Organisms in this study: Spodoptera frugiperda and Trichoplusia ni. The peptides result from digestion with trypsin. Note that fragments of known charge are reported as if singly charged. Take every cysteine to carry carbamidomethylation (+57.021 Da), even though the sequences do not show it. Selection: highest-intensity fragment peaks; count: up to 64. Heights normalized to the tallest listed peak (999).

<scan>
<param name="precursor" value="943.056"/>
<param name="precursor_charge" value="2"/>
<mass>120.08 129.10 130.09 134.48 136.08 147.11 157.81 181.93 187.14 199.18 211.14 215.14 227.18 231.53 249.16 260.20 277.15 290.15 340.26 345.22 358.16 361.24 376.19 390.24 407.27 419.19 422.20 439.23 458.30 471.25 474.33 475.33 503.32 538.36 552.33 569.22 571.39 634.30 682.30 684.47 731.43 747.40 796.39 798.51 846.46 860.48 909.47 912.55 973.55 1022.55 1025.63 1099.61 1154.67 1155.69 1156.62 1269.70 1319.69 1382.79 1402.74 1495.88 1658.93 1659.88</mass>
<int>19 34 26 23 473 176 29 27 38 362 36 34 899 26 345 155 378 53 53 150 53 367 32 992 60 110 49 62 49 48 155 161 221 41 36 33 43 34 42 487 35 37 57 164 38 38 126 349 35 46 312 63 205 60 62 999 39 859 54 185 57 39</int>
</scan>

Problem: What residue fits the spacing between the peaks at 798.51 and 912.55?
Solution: The gap comes to 114.04. The residue that fits is asparagine (N), residue mass 114.04.

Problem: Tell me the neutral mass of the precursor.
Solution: With 1.00728 as the proton mass, (m/z − 1.00728) × 2 = 1884.097 Da.

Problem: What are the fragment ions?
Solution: y1 (147.11); y2 (260.20); y3 (361.24); y4 (474.33); y6 (684.47); y7 (798.51); y8 (912.55); y9 (1025.63); y10 (1154.67); y11 (1269.70); y12 (1382.79); y13 (1495.88); y14 (1658.93); b2 (227.18); b3 (390.24); b4 (503.32); b6 (731.43); b7 (860.48); b8 (973.55); y1-18 (129.10); y1-17 (130.09); a2 (199.18); a4 (475.33); int(IT-28) (187.14); int(PL) (211.14); int(IT) (215.14); int(LY-28) (249.16); int(LY) (277.15); int(LDE) (358.16); int(LNNP) (439.23); int(LLDE) (471.25); int(PLITL) (538.36); Imm-Y (136.08)

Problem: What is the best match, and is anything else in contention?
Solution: {"LLYLLDELNNPLITLK": "very strong"}

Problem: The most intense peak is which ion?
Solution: The ion y11 accounts for m/z 1269.70: the last 11 residues (DELNNPLITLK), charge 1+.

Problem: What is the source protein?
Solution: Cytochrome c oxidase subunit 2 (COII, E7EEN0, Spodoptera frugiperda), residues 89 to 104; it is shared, with other genes numbering 5.

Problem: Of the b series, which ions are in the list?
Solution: b2, b3, b4, b6, b7 and b8.

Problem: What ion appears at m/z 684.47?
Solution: m/z 684.47 is identified as y6, representing the last 6 residues (PLITLK), charge 1+.